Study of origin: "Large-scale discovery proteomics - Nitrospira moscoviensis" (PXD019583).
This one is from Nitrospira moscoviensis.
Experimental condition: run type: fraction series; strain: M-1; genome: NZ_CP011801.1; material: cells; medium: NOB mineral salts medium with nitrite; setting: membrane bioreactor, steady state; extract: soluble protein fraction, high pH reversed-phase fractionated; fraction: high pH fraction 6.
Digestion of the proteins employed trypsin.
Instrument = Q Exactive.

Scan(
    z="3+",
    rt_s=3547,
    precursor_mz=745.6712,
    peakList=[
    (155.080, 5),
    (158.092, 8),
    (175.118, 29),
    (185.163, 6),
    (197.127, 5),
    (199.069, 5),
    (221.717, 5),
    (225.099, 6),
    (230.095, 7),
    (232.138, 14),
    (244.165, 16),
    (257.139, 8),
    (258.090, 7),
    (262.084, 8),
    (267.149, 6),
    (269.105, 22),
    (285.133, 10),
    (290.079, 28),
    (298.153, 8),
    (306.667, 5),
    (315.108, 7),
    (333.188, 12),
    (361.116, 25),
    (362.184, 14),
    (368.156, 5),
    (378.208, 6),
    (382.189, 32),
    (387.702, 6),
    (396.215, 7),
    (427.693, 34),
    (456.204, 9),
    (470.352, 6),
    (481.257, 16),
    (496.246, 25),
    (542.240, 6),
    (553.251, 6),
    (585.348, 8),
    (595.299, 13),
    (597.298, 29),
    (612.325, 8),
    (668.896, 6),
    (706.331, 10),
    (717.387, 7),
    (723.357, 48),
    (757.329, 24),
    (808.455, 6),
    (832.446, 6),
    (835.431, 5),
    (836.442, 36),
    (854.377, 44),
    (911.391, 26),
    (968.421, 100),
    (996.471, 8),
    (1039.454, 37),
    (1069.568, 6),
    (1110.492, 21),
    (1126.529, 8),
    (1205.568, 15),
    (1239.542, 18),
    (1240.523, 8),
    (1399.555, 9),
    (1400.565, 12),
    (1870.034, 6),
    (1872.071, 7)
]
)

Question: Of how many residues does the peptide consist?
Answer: It has 20 residues.

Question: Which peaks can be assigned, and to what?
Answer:
  155.080 internal GP
  158.092 y1-NH3+
  175.118 y1+
  230.095 internal PC[Carbamidomethyl]-CO
  232.138 y2+
  258.090 internal PC[Carbamidomethyl]
  262.084 internal C[Carbamidomethyl]T
  269.105 b2+
  290.079 internal C[Carbamidomethyl]E
  298.153 b5++
  315.108 internal GPC[Carbamidomethyl]
  333.188 y3+
  361.116 internal C[Carbamidomethyl]EA
  362.184 b6++
  382.189 b3+
  427.693 y7++
  456.204 y8++
  481.257 b4+
  496.246 y4+
  595.299 b5+
  597.298 y5+
  706.331 b6-NH3+
  723.357 b6+
  757.329 y6+
  836.442 b7+
  854.377 y7+
  911.391 y8+
  968.421 y9+
  996.471 b8+
  1039.454 y10+
  1110.492 y11+
  1239.542 y12+
  1399.555 y13+
  1400.565 y13+ 13C

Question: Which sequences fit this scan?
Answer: MHLVNQIC[Carbamidomethyl]EAAGGPC[Carbamidomethyl]TYTGR, probability 99%